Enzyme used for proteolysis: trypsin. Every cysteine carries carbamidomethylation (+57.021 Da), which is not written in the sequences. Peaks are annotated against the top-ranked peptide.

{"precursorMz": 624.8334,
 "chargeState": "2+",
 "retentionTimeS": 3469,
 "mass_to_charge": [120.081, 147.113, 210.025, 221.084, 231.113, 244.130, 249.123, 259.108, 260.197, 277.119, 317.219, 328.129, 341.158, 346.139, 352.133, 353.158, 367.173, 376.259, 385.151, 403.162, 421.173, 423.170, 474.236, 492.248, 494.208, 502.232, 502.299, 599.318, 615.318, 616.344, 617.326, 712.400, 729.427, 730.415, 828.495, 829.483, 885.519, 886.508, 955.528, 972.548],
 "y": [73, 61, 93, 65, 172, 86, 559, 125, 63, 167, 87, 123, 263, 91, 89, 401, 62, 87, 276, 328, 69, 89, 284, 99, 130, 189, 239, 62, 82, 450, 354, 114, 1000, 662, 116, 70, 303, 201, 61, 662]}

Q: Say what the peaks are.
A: y1 at 147.113 | y2 at 260.197 | y3 at 317.219 | y5 at 502.299 | y6 at 616.344 | y7 at 729.427 | y8 at 828.495 | y9 at 885.519 | y10 at 972.548 | b2 at 277.119 | b4 at 421.173 | y6-NH3 at 599.318 | y7-NH3 at 712.400 | y10-NH3 at 955.528 | b2-H2O at 259.108 | b3-H2O at 346.139 | b4-H2O at 403.162 | b5-H2O at 502.232 | b6-H2O at 615.318 | a2 at 249.123 | int(SGV) at 244.130 | F immonium at 120.081

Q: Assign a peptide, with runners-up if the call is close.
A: EFSGVLNGQGLK - secure, 99%

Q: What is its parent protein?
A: 6,7-dimethyl-8-ribityllumazine synthase (ribH, Q3ZY85), residues 4 to 15.

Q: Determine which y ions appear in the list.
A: y1, y2, y3, y5, y6, y7, y8, y9 and y10.

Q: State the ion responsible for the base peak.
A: What appears at m/z 729.427 is y7, namely the last 7 residues (LNGQGLK), charge 1+.

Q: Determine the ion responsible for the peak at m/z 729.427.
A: The peak at m/z 729.427 is y7: the last 7 residues (LNGQGLK), charge 1+.